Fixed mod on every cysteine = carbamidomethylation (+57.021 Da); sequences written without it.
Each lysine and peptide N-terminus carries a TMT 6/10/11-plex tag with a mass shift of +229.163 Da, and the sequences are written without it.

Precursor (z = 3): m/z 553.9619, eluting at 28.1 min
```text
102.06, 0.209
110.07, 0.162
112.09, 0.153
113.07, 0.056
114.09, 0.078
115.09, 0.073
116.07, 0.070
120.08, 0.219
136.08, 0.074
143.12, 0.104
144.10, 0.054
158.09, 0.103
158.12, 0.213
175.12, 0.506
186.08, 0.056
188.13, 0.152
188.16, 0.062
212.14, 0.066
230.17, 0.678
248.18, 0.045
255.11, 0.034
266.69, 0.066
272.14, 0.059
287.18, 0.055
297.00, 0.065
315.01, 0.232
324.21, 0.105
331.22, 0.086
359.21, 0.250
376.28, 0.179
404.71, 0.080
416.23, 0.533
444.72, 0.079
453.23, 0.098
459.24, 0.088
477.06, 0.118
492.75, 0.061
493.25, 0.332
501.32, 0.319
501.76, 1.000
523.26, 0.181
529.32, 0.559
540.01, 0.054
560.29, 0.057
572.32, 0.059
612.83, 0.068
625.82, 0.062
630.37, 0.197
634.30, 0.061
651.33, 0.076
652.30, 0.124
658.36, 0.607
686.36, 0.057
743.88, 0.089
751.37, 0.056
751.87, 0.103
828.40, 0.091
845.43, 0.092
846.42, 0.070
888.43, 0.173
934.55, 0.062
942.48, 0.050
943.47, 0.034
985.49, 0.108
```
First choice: EGIEPPRESFNR (confident)
Elemental formula: C69[13C]4H115N20[15N]O23 | Calculated monoisotopic mass: 1658.8579 Da | Mass error: +3.6 ppm | Matched intensity: 69% | Protein match: mRNA (2'-O-methyladenosine-N(6)-)-methyltransferase (Pcif1, P59114) | Protein's organism: Mus musculus | Precursor neutral mass: 1658.864 Da | Residues the ladder does not order: none
Fragment ions: E immonium at 102.06, R-17 immonium at 112.09, F immonium at 120.08, y1-17 at 158.09, y1 at 175.12, tag ion at 230.17, y2-17 at 272.14, a1 at 331.22, b1 at 359.21, y6(2+) at 404.71, b2 at 416.23, y7-17(2+) at 444.72, y7(2+) at 453.23, y8-18(2+) at 492.75, y8-17(2+) at 493.25, a3 at 501.32, y8(2+) at 501.76, y4 at 523.26, b3 at 529.32, b9(2+) at 612.83, a4 at 630.37, y5-18 at 634.30, y11(2+) at 651.33, y5 at 652.30, b4 at 658.36, b10(2+) at 686.36, y7-17 at 888.43, y8-17 at 985.49

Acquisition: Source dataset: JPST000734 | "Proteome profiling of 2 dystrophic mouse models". Material from Mus musculus was analysed. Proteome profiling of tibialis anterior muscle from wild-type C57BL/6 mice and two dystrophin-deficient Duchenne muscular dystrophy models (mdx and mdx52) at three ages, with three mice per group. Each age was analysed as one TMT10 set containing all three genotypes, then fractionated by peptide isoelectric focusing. Recorded for this sample: strain: C57BL/6 background; material: tibialis anterior muscle; health: mixed: healthy and Duchenne muscular dystrophy models; time: 16 weeks of age; multiplexed genotypes: wild type, mdx, mdx52 (3 mice each); fraction: IEF fraction 61. The enzyme used for digestion was trypsin. Precursors were fragmented using HCD; instrument: Q Exactive.